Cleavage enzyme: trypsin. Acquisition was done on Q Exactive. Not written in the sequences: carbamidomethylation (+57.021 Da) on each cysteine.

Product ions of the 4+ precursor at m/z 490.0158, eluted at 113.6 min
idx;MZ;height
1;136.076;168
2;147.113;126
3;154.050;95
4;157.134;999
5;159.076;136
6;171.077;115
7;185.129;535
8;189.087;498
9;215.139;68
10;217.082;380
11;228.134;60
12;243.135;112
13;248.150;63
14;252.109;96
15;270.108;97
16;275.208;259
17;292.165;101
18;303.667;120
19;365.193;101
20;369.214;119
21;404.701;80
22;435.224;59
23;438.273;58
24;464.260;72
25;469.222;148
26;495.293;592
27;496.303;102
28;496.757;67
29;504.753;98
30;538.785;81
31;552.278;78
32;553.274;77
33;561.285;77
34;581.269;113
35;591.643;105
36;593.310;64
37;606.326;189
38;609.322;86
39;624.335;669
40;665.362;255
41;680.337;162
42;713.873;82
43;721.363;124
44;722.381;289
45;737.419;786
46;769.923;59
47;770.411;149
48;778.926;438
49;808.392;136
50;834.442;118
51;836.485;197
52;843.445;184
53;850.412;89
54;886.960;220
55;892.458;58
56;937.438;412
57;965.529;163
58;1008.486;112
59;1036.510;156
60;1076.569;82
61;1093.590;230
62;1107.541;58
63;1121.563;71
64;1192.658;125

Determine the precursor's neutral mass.
1956.034 Da, calculated as (m/z − 1.00728) × 4.

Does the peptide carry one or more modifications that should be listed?
Nope.

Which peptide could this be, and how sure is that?
1. LASELNHVQEVLEGYKK, probability 99%

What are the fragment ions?
157.134 (a2) | 737.419 (y6) | 624.335 (y5) | 495.293 (y4) | 185.129 (b2) | 189.087 (internal SE-CO) | 778.926 (y13++) | 217.082 (internal SE) | 722.381 (y12++) | 275.208 (y2) | 665.362 (y11++) | 1093.590 (y9) | 886.960 (y15++) | 836.485 (y7) | 606.326 (y5-H2O) | 843.445 (y14++) | 136.076 (immonium Y) | 965.529 (y8) | 770.411 (y13-NH3++) | 159.076 (internal AS) | 147.113 (y1) | 1192.658 (y10) | 303.667 (y5-H2O++) | 369.214 (y6++) | 834.442 (y14-H2O++) | 243.135 (internal EL) | 591.643 (y15+++) | 365.193 (internal LNH) | 292.165 (internal YK) | 252.109 (internal NH) | 713.873 (y12-NH3++) | 1076.569 (y9-NH3) | 538.785 (y9-NH3++) | 552.278 (b10-H2O++) | 561.285 (b10++) | 464.260 (internal LNHV) | 1121.563 (b10) | 215.139 (internal EL-CO) | 496.757 (b9++) | 248.150 (y4++) | 228.134 (internal LN) | 769.923 (y13-H2O++) | 438.273 (y3)

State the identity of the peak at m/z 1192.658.
The peak at m/z 1192.658 comes from y10, that is, the last 10 residues (VQEVLEGYKK), charge 1+.